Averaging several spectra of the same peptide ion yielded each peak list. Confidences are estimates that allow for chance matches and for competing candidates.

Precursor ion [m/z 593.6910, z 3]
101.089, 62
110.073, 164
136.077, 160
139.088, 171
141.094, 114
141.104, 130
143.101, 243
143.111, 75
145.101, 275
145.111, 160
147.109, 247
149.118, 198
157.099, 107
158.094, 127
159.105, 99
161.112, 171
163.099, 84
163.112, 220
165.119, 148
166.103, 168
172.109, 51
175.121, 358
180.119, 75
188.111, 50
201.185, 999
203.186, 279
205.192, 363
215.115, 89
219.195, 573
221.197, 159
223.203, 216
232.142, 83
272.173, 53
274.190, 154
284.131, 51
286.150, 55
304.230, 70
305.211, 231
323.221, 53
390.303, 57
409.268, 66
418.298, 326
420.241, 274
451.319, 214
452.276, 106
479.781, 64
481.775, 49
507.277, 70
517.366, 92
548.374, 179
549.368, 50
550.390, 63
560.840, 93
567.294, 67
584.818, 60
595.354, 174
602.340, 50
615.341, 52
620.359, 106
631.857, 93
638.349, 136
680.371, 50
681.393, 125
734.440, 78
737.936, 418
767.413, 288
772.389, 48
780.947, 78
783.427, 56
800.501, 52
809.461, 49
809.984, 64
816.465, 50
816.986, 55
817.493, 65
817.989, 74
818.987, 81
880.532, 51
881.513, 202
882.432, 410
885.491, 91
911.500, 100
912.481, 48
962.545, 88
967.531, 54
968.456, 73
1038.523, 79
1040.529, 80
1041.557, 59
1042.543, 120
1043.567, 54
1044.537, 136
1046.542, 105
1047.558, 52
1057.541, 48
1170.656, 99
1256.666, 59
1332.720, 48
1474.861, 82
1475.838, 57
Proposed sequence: (itraq8)-LVSGRPGEEVK(itraq8) [highly likely, 90%]
Molecular formula: C64[13C]14H135N21[15N]2O23 | Monoisotopic mass: 1778.0512 Da | Bonds covered: 5 of 10 | From protein: AMP nucleosidase (amn, P0AE12) | Position in protein: 357-367 | Protein's organism: Escherichia coli | Order taken from the database: S3-R5, P6-E9
Assignments: 305.211 is intact tag, 390.303 is a1, 409.268 is b5²⁺, 418.298 is b1, 451.319 is y1, 481.775 is y6²⁺, 517.366 is b2, 550.390 is y2, 615.341 is b9²⁺, 631.857 is y9²⁺, 681.393 is y10²⁺, 800.501 is b5-NH3, 962.545 is y6

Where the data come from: The sample was prepared from Escherichia coli. Which fragmentation method? HCD.